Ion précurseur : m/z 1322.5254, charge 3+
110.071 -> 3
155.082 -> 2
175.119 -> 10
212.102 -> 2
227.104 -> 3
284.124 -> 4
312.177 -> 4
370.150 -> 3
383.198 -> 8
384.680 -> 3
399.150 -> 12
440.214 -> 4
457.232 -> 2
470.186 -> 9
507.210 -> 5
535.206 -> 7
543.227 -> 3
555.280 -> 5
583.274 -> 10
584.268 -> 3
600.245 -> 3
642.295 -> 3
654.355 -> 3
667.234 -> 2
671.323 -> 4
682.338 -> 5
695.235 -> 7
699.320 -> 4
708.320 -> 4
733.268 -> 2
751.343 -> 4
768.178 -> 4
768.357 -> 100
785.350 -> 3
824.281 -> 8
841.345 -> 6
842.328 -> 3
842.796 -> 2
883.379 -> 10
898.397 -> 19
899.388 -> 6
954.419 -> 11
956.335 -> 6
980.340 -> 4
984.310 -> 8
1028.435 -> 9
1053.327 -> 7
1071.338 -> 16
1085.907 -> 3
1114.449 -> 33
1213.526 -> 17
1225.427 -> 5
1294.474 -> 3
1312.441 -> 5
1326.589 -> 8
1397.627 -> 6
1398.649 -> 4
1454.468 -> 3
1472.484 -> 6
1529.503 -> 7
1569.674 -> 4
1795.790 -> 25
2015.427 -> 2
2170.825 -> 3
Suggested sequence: GD[-18.0106]GWHC[+57.0215]EC[+57.0215]SPGSC[+57.0215]GPGLDC[+57.0215]VPEGDALVC[+57.0215]ADPC[+57.0215]QAHR, leaning
Annotation: 110.071 imm(H); 155.082 PG internal; 175.119 y1; 212.102 GPG internal; 227.104 PE internal; 284.124 PEG internal; 312.177 y2; 384.680 y6²⁺; 399.150 PEGD internal; 470.186 PEGDA internal; 507.210 a5; 535.206 b5; 543.227 PGLDC[+57.0215] internal; 583.274 PEGDAL internal; 642.295 PGLDC[+57.0215]V internal; 695.235 b6; 699.320 y12²⁺; 751.343 y6-NH3; 768.357 y6; 785.350 y14²⁺; 824.281 b7; 841.345 y15-NH3²⁺; 883.379 y7; 898.397 y16²⁺; 954.419 y8; 956.335 b18²⁺; 984.310 b8; 1053.327 b9-H2O; 1071.338 b9; 1085.907 b20²⁺; 1114.449 y9; 1213.526 y10; 1225.427 b11; 1312.441 b12; 1326.589 y11; 1397.627 y12; 1454.468 b13-H2O; 1472.484 b13; 1529.503 b14; 1569.674 y14; 1795.790 y16; 2170.825 b20

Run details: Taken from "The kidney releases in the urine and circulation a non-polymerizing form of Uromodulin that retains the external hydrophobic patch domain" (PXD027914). This one is from Homo sapiens. Proteins were proteolysed with trypsin. Fragmented using HCD.